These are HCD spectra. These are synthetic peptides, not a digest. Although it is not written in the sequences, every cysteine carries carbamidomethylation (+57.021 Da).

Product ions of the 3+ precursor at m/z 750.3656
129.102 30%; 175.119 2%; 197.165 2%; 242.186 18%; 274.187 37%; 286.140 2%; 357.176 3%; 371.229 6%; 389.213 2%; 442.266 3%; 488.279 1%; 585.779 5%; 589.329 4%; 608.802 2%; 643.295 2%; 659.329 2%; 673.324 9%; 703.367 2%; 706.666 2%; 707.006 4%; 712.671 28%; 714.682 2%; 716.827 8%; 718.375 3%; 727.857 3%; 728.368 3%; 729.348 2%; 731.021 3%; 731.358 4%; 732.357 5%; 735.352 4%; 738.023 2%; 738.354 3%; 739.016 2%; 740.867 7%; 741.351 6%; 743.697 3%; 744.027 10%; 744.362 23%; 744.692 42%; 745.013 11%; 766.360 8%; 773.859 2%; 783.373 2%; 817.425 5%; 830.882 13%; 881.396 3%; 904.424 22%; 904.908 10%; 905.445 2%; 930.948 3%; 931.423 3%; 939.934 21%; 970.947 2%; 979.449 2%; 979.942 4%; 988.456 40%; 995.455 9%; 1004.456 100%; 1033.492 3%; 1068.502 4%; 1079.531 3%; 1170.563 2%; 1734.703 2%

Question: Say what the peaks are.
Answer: [(175.119, "y_1"), (274.187, "y_2"), (389.213, "y_3"), (488.279, "y_4"), (703.367, "y_6"), (817.425, "y_7"), (1033.492, "y_9"), (1170.563, "y_10"), (585.779, "y_10++"), (643.295, "y_11++"), (766.360, "y_13++"), (904.424, "y_15++"), (939.934, "y_16++"), (1004.456, "y_17++"), (1068.502, "y_18++"), (712.671, "y_18+++"), (242.186, "b_2"), (371.229, "b_3"), (442.266, "b_4"), (589.329, "b_5"), (718.375, "b_6"), (1079.531, "b_9"), (608.802, "b_10++"), (673.324, "b_11++"), (773.859, "b_13++"), (830.882, "b_14++"), (881.396, "b_15++"), (930.948, "b_16++"), (988.456, "b_17++"), (931.423, "y_16-NH3++"), (995.455, "y_17-H2O++"), (979.449, "b_17-H2O++"), (979.942, "b_17-NH3++"), (744.362, "parent-H2O+++"), (744.692, "parent-NH3+++")]

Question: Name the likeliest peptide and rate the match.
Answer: IKEAFEVFDHESNNTVDVR
Certainty: 99%
Runners-up: none close